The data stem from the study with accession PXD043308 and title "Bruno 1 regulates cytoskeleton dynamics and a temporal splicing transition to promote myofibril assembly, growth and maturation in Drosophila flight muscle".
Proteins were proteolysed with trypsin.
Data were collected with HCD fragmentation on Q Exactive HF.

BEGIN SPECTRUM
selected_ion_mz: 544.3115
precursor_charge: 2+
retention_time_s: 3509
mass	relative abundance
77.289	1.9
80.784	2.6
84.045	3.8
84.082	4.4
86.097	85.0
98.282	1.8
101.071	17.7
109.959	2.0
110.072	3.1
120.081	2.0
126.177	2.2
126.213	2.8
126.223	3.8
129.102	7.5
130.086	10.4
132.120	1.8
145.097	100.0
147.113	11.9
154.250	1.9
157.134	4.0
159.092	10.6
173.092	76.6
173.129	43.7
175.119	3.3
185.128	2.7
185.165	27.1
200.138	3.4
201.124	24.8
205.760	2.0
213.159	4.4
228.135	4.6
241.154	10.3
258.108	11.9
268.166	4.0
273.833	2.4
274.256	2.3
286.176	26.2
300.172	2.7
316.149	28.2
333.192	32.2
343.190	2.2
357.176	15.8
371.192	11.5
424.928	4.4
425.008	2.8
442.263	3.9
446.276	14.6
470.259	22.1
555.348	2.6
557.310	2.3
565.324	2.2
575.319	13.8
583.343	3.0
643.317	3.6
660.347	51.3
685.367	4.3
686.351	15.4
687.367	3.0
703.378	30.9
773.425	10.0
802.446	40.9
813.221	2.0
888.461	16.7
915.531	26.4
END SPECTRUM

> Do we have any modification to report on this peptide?
No, none.

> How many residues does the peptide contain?
9 residues.

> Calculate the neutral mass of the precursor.
Neutral mass = 2 × (m/z − 1.00728) = 1086.608 Da.

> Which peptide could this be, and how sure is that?
TALVQEIWK
Chance of being right: 99%

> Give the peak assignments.
* 84.045 = Imm-E-H2O
* 84.082 = Imm-K-NH3
* 86.097 = Imm-L/I
* 101.071 = Imm-Q
* 129.102 = y1-H2O
* 130.086 = y1-NH3
* 145.097 = a2
* 147.113 = y1
* 157.134 = int(AL-CO)
* 159.092 = Imm-W
* 173.092 = b2
* 185.128 = int(AL)
* 185.165 = int(LV-CO)
* 200.138 = int(VQ-CO)
* 213.159 = int(LV)
* 228.135 = int(VQ)
* 258.108 = int(QE)
* 268.166 = b3-H2O
* 286.176 = b3
* 300.172 = int(IW)
* 333.192 = y2
* 343.190 = y5-H2O++
* 357.176 = int(VQE)
* 371.192 = int(QEI)
* 446.276 = y3
* 470.259 = int(LVQE)
* 557.310 = y4-H2O
* 575.319 = y4
* 685.367 = y5-H2O
* 686.351 = y5-NH3
* 703.378 = y5
* 802.446 = y6
* 915.531 = y7

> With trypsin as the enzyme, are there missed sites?
Zero.

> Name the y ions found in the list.
y1, y2, y3, y4, y5, y6 and y7.

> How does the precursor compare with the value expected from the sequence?
Calculated m/z: 544.3109; error: +1.0 ppm.

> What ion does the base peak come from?
Assignment for m/z 145.097: a2, i.e. the first 2 residues (TA), charge 1+, minus CO.